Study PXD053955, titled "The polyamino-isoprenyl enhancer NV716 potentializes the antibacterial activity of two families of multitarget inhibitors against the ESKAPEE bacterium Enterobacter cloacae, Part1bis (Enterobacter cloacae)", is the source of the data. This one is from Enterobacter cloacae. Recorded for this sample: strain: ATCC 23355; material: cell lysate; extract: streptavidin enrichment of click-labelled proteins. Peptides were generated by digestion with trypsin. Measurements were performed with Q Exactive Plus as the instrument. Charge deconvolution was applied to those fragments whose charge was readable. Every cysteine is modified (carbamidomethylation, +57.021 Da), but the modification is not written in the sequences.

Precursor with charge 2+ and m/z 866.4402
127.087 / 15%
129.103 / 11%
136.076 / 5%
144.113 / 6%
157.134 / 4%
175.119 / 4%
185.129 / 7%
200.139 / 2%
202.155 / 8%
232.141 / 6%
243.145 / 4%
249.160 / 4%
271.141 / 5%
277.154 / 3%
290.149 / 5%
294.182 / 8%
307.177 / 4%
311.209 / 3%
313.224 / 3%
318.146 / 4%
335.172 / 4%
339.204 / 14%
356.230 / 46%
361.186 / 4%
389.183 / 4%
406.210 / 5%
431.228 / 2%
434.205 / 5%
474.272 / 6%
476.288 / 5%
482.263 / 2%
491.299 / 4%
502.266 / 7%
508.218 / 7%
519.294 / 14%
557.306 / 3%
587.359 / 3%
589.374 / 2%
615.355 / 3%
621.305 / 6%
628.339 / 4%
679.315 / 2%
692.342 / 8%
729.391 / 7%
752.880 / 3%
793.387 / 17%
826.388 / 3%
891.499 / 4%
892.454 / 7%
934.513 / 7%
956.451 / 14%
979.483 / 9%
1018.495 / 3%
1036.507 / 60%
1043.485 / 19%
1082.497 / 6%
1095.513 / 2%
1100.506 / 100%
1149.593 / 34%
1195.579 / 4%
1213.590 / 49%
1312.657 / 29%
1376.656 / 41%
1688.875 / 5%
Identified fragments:
* 175.119 = y1
* 232.141 = y2
* 361.186 = y3
* 508.218 = y4
* 621.305 = y5
* 692.342 = y6
* 793.387 = y7
* 956.451 = y8
* 1043.485 = y9
* 1100.506 = y10
* 1213.590 = y11
* 1376.656 = y12
* 185.129 = b2
* 356.230 = b3
* 519.294 = b4
* 557.306 = y5-CH4SO
* 628.339 = y6-CH4SO
* 729.391 = y7-CH4SO
* 892.454 = y8-CH4SO
* 979.483 = y9-CH4SO
* 1036.507 = y10-CH4SO
* 1082.497 = y10-H2O
* 1149.593 = y11-CH4SO
* 1195.579 = y11-H2O
* 1312.657 = y12-CH4SO
* 339.204 = b3-NH3
* 502.266 = b4-NH3
* 615.355 = b5-NH3
* 157.134 = a2
* 491.299 = a4
* 243.145 = internal AK(+43.01)
* 249.160 = internal YI-CO
* 277.154 = internal YI
* 307.177 = internal K(+43.01)Y-CO
* 335.172 = internal K(+43.01)Y
* 406.210 = internal AK(+43.01)Y
* 136.076 = Y immonium
ID: LAK(+43.01)YIGSYTALM(+15.99)EGR (highly likely, 85%); else none of these (less likely, 15%)
Mods: carbamylation on K3 and oxidation on M12; Chemical formula: C76H122N20O24S; Error: -0.2 ppm; Matched intensity: 81%; Backbone bonds with an ion: 13 of 14; Protein match: Acetate kinase (ackA, A0ABD0BSG2); Location: 310-324; Protein's organism: Enterobacter cloacae; Observed mass: 1730.866 Da